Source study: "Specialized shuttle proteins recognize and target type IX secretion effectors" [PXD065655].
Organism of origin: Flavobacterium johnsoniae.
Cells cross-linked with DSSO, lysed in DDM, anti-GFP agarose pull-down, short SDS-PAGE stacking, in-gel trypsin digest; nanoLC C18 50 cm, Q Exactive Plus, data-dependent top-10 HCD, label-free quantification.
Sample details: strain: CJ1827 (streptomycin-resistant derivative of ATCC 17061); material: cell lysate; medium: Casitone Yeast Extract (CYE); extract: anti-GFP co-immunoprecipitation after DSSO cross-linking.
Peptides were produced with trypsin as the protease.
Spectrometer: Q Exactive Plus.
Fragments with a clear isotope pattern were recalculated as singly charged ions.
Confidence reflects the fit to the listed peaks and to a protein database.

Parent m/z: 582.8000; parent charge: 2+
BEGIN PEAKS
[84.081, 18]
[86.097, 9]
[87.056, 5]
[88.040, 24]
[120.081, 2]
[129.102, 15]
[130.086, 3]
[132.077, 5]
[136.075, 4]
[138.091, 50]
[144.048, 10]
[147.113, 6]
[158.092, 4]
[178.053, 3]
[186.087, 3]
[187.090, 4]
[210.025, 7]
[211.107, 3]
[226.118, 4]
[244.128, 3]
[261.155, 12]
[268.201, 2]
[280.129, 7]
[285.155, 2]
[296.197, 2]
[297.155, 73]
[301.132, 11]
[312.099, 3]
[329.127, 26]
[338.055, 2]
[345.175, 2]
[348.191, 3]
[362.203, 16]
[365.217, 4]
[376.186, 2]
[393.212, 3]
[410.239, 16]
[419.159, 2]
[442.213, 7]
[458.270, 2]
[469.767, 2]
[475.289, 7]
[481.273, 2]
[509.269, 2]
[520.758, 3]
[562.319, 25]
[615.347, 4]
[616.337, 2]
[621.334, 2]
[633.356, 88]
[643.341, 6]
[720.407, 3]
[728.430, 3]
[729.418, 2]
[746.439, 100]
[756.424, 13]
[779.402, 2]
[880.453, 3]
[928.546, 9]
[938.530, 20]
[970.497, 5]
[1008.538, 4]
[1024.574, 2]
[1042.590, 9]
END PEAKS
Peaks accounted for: {"147.113": "y1", "362.203": "y3", "509.269": "y4", "348.191": "y6++", "880.453": "y8", "186.087": "b2", "285.155": "b3", "129.102": "y1-H2O", "130.086": "y1-NH3", "345.175": "y3-NH3", "87.056": "a1", "158.092": "a2", "84.081": "immonium K-NH3", "120.081": "immonium F"}
Putative IDs:
* NAVNASVFNTK (confidence 45%)